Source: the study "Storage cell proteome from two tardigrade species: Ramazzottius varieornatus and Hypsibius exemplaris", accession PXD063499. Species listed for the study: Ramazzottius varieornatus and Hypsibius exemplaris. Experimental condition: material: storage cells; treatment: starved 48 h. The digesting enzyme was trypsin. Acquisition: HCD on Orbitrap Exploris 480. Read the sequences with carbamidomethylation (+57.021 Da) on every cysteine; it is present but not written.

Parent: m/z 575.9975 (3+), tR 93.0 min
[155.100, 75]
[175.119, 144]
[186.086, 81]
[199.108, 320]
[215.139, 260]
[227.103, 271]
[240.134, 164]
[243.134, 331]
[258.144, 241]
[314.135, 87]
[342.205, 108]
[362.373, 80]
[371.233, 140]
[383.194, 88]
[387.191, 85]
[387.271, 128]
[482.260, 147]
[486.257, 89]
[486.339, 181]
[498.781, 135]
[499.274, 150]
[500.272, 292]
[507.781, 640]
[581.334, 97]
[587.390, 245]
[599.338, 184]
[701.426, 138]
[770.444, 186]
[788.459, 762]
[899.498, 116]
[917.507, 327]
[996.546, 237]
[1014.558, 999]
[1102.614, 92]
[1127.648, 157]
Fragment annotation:
mz,ion
175.119,y1 +R
387.271,y3 +VL
486.339,y4 +V
587.390,y5 +T
701.426,y6 +N
788.459,y7 +S
917.507,y8 +E
1014.558,y9 +P
507.781,y9++
1127.648,y10 +L
243.134,b2 +LE
342.205,b3 +V
500.272,b5 +SA
599.338,b6 +V
770.444,y7-H2O
899.498,y8-H2O
996.546,y9-H2O
498.781,y9-H2O++
499.274,y9-NH3++
482.260,b5-H2O
581.334,b6-H2O
215.139,a2
199.108,int PE-CO
227.103,int PE
240.134,int VSA-H2O
258.144,int VSA
314.135,int PES
Best match: LEVSAVLPESNTVVLR
Reliability: near certain, 99%
Formula: C76H132N20O25; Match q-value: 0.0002; Source protein: Uncharacterized protein (RvY_13315-1, A0A1D1VMF1); Residues: 37-52; Observed mass: 1724.971 Da; Residues whose order the peaks leave open: L1-E2, S4-A5, V14-L15